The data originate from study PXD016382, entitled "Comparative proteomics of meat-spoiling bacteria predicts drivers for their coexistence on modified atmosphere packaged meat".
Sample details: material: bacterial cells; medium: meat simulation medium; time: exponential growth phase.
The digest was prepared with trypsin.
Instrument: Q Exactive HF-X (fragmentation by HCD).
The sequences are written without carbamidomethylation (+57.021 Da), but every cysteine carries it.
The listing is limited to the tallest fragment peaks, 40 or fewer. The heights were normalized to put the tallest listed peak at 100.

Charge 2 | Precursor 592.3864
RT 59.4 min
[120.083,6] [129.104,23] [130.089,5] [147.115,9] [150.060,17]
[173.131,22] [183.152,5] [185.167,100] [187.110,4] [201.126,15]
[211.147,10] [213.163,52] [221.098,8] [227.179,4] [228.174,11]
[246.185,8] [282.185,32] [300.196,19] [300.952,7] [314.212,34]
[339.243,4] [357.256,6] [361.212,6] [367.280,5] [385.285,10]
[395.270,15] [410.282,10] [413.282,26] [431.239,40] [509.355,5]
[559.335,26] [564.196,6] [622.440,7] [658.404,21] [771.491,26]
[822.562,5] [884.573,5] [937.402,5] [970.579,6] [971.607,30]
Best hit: LVSILVKPLAM
ID confidence: 99%
Modifications: none | Precursor mass error: +14.6 ppm | Bond coverage: 8 of 10 | Organism: Carnobacterium divergens
Fragment ions: {"150.060": "y1", "173.131": "int(SI-28)", "183.152": "int(PL-28)", "185.167": "a2", "187.110": "int(VS)", "201.126": "int(SI)", "211.147": "int(PL)", "213.163": "b2", "221.098": "y2", "227.179": "int(IL)", "228.174": "int(VK)", "282.185": "b3-18", "300.196": "b3", "314.212": "int(SIL)", "339.243": "int(KPL)", "385.285": "a4", "395.270": "b4-18", "410.282": "int(KPLA)", "413.282": "b4", "431.239": "y4", "559.335": "y5", "658.404": "y6", "771.491": "y7", "884.573": "y8", "971.607": "y9"}